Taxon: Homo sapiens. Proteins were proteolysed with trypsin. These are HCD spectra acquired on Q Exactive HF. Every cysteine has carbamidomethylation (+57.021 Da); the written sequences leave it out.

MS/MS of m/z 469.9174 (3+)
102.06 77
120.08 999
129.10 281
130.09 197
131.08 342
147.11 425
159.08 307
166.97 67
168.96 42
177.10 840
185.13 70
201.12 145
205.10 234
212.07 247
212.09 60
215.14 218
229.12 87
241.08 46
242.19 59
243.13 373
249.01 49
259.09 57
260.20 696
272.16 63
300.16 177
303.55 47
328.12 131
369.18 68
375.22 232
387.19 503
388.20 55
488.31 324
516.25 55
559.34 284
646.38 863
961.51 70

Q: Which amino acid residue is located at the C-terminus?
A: Lysine (K)

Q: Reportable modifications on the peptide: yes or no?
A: None.

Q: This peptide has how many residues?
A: 13 residues in total.

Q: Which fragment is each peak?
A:
y1 +K 147.11
y2 +I 260.20
y3 +D 375.22
y4 +L 488.31
y5 +A 559.34
y6 +S 646.38
y9 +ESV 961.51
b2 +GF 205.10
y1-H2O 129.10
y1-NH3 130.09
y2-H2O 242.19
a2 177.10
int. SA-CO 131.08
int. SA 159.08
int. AL 185.13
int. LD-CO 201.12
int. LE-CO 215.14
int. LD 229.12
int. EE-H2O 241.08
int. LE 243.13
int. EE 259.09
int. SAL 272.16
int. ALD 300.16
int. SALD 387.19
E immonium 102.06
F immonium 120.08

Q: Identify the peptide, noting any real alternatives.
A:
#1 GFLEESVSALDIK (prob. 99%)

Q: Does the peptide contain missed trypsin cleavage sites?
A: None.

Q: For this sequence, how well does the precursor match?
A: theoretical_mz=469.9170; error=+0.8 ppm.

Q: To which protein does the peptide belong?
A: Collagen alpha-6(VI) chain (COL6A6, A6NMZ7), residues 250 to 262.